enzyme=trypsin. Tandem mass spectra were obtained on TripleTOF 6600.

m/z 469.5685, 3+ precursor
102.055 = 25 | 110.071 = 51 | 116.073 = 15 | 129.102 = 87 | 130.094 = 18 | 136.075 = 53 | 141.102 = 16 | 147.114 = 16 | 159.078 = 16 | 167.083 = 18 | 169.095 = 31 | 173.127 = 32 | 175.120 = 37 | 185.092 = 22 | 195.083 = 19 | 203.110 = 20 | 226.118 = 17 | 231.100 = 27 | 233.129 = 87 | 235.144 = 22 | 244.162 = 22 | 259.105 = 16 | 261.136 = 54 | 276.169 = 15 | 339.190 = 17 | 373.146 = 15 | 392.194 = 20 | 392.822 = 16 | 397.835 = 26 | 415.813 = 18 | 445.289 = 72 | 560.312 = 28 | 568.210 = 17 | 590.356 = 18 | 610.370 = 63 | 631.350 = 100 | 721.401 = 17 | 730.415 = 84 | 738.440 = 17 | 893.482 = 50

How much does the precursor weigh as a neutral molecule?
1405.684 Da, calculated as (m/z − 1.00728) × 3.

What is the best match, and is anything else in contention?
  EEASPYVADAAKR, probability 0.99

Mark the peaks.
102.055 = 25 [a1] | 110.071 = 51 [?] | 116.073 = 15 [?] | 129.102 = 87 [?] | 130.094 = 18 [?] | 136.075 = 53 [imm Y] | 141.102 = 16 [?] | 147.114 = 16 [?] | 159.078 = 16 [?] | 167.083 = 18 [?] | 169.095 = 31 [?] | 173.127 = 32 [?] | 175.120 = 37 [y1] | 185.092 = 22 [?] | 195.083 = 19 [?] | 203.110 = 20 [?] | 226.118 = 17 [?] | 231.100 = 27 [a2] | 233.129 = 87 [?] | 235.144 = 22 [?] | 244.162 = 22 [?] | 259.105 = 16 [?] | 261.136 = 54 [?] | 276.169 = 15 [?] | 339.190 = 17 [?] | 373.146 = 15 [?] | 392.194 = 20 [?] | 392.822 = 16 [?] | 397.835 = 26 [?] | 415.813 = 18 [?] | 445.289 = 72 [y4] | 560.312 = 28 [y5] | 568.210 = 17 [?] | 590.356 = 18 [?] | 610.370 = 63 [?] | 631.350 = 100 [y6] | 721.401 = 17 [?] | 730.415 = 84 [y7] | 738.440 = 17 [?] | 893.482 = 50 [y8]

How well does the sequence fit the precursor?
The computed m/z is 469.5685; the error is therefore -0.1 ppm.

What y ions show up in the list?
y1, y4, y5, y6, y7 and y8.

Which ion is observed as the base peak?
m/z: 631.350 | Ion: y6 | Description: the last 6 residues (ADAAKR), charge 1+